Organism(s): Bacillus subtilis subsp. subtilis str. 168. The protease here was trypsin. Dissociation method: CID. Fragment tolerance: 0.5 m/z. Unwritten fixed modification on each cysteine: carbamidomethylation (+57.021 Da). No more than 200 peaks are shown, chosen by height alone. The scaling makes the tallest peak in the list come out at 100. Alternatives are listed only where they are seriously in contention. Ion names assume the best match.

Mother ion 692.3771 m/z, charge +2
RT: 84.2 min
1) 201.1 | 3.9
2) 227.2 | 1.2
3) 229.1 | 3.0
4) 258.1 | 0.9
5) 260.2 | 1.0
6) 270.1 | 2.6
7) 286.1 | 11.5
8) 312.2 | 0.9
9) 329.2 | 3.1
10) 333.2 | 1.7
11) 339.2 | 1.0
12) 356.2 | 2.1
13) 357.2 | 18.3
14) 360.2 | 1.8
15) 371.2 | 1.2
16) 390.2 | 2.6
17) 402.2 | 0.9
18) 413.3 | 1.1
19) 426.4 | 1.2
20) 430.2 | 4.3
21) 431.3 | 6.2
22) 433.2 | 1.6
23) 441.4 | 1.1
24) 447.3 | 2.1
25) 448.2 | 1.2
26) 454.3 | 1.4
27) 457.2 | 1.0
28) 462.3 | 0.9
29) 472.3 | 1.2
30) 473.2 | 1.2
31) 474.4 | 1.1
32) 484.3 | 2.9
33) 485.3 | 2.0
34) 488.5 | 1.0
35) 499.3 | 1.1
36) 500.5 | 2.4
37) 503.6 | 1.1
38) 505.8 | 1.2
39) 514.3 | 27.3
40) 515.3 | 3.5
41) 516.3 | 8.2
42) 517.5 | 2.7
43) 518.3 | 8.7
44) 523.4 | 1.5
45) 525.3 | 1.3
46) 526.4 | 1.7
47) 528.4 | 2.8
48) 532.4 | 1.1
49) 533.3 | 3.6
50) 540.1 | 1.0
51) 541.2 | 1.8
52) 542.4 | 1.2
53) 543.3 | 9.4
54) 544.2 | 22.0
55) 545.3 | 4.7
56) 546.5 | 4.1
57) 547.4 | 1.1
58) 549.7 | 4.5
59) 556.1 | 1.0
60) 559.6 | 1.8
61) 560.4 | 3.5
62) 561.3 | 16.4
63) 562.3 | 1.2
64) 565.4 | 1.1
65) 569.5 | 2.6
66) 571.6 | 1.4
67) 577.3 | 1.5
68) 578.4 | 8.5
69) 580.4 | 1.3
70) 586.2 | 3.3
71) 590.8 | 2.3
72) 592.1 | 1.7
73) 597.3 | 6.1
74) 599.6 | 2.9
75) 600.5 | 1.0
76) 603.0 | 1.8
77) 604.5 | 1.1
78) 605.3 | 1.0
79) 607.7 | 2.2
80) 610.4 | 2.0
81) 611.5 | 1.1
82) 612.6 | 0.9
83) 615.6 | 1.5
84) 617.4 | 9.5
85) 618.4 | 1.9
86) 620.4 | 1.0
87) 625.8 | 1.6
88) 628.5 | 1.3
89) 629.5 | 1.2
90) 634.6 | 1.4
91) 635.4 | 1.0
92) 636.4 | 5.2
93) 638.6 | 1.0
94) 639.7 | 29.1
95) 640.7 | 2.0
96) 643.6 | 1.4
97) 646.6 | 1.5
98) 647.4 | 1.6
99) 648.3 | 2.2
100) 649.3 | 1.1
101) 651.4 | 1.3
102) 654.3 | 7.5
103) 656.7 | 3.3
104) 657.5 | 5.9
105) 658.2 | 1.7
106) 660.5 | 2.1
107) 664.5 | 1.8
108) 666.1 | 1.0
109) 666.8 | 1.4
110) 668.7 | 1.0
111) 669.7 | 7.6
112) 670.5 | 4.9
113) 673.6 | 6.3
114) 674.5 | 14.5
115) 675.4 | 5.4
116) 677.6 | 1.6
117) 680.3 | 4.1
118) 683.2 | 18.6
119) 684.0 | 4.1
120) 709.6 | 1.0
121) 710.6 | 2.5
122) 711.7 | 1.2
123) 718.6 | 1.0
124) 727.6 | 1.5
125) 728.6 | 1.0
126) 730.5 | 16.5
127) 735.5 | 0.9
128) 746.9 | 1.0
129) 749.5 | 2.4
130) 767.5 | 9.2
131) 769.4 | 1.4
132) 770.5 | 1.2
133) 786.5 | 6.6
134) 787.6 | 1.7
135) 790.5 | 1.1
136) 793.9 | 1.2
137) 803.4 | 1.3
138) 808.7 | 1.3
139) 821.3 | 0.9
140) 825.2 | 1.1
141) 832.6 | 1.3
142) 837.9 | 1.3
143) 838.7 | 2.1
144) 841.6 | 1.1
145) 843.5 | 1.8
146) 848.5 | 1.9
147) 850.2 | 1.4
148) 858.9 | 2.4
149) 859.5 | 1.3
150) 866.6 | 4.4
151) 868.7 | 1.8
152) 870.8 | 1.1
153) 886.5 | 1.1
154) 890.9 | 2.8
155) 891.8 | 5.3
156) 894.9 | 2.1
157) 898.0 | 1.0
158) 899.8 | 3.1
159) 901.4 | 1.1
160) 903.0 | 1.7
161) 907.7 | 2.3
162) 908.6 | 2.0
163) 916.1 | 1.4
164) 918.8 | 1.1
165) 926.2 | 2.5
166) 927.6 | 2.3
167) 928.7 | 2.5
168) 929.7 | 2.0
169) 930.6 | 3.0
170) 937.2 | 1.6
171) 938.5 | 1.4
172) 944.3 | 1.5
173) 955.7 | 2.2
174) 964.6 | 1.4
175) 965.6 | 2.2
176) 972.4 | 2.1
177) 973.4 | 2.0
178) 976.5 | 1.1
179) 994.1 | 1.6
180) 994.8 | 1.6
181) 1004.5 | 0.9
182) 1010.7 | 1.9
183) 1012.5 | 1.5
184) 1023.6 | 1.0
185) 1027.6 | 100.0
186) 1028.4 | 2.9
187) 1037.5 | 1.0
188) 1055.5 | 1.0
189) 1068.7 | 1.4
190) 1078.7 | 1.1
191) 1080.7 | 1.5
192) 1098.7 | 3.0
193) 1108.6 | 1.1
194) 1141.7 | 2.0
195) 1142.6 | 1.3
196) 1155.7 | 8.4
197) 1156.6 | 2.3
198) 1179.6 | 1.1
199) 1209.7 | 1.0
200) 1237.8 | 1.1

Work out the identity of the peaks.
y3+ = 390.2 | y4+ = 518.3 | y5+ = 617.4 | y6+ = 730.5 | y8+ = 930.6 | y9+ = 1027.6 | y9++ = 514.3 | y10+ = 1098.7 | y11+ = 1155.7 | y11++ = 578.4 | b2+ = 229.1 | b3+ = 286.1 | b4+ = 357.2 | b7+ = 654.3 | b8+ = 767.5 | b9+ = 866.6 | b7-H2O+ = 636.4 | b8-H2O+ = 749.5 | a2+ = 201.1 | a4+ = 329.2 | precursor-H2O++ = 683.2 | y5+ iso1 = 618.4 | y9+ iso1 = 1028.4 | y11+ iso1 = 1156.6

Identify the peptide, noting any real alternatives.
DLGAPSIIVQNEK
Est. probability: 99%

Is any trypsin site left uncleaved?
Count: 0.

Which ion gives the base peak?
The peak at m/z 1027.6 is the ion y9+, which here means the last 9 residues (PSIIVQNEK), charge 1+.

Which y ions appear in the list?
y3, y4, y5, y6, y8, y9, y10 and y11.

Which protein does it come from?
DNA-directed RNA polymerase subunit beta' (rpoC, P37871), residues 273 to 285.